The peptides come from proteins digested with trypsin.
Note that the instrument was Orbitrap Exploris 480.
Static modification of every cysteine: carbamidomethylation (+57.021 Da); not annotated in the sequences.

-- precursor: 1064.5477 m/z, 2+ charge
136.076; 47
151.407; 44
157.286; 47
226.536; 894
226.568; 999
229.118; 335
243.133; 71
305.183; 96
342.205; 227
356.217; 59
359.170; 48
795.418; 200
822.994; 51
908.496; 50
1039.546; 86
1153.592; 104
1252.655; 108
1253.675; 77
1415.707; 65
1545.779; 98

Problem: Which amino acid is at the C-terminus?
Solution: Lysine, written K.

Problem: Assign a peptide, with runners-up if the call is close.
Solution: VELLEEYVNMIYDVLGTK
Estimated confidence: very strong

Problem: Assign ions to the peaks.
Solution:
imm. Y	136.08
b2	229.12
y3	305.18
b3	342.21
int. ELL	356.22
y7	795.42
y8	908.50
y9	1039.55
y10	1153.59
y11	1252.66
y12	1415.71

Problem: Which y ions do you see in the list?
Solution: y3, y7, y8, y9, y10, y11 and y12.